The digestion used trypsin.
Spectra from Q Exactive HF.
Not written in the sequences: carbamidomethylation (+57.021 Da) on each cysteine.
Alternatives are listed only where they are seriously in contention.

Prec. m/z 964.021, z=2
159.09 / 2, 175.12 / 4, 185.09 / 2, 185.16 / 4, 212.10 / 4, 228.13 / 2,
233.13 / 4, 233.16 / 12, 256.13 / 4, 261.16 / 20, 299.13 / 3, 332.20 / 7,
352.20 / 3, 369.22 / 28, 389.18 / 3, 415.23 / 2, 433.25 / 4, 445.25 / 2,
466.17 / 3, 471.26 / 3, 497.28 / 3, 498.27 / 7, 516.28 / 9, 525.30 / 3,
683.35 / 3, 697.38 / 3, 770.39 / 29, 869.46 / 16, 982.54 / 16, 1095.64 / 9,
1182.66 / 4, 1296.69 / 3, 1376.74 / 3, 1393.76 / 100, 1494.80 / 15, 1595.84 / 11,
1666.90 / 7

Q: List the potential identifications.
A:
1. FLATTPNSLLVSWQPPR | fairly high

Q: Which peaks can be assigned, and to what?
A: [(159.09, "W immonium"), (175.12, "y1"), (212.10, "int(PN)"), (233.16, "a2"), (261.16, "b2"), (299.13, "int(PNS)"), (332.20, "b3"), (352.20, "y3-NH3"), (369.22, "y3"), (415.23, "b4-H2O"), (433.25, "b4"), (497.28, "y4"), (516.28, "b5-H2O"), (525.30, "int(PNSLL)"), (697.38, "y12^2"), (770.39, "y6"), (869.46, "y7"), (982.54, "y8"), (1095.64, "y9"), (1182.66, "y10"), (1296.69, "y11"), (1376.74, "y12-NH3"), (1393.76, "y12"), (1494.80, "y13"), (1595.84, "y14"), (1666.90, "y15")]

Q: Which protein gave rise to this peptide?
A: Fibronectin (FN1, P02751), residues 2002 to 2018.

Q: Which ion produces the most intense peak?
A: The peak at m/z 1393.76 comes from y12, that is, the last 12 residues (PNSLLVSWQPPR), charge 1+.